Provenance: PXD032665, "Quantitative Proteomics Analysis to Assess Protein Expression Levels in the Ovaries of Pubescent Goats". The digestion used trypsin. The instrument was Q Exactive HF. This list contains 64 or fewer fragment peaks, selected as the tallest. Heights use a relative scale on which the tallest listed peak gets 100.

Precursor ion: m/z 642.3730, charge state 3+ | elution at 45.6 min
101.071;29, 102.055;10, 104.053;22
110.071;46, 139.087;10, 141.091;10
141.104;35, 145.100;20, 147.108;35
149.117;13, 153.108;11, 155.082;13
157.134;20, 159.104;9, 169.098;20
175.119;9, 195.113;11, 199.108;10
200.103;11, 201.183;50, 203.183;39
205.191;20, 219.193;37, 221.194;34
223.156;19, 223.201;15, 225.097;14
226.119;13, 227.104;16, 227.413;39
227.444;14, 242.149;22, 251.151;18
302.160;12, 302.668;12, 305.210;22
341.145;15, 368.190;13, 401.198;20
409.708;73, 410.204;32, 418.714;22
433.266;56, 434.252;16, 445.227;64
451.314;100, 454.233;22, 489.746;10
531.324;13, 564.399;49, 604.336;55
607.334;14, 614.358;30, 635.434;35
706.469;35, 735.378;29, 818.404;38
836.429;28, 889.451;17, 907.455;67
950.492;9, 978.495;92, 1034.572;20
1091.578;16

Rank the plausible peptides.
* [+304.2054]-QGNMTAALQAALK[+304.2054]	0.99

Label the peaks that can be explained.
451.314 -> y1+; 564.399 -> y2+; 635.434 -> y3+; 706.469 -> y4+; 433.266 -> b1+; 604.336 -> b3+; 735.378 -> b4+; 836.429 -> b5+; 907.455 -> b6+; 978.495 -> b7+; 1091.578 -> b8+; 818.404 -> b5-H2O+; 889.451 -> b6-H2O+; 950.492 -> a7+; 101.071 -> immonium Q; 104.053 -> immonium M; 305.210 -> cleaved tag

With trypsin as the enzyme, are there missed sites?
Missed sites: 0.

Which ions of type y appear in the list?
y1, y2, y3 and y4.

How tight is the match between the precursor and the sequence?
The error is -2.8 ppm, given a calculated m/z of 642.3748.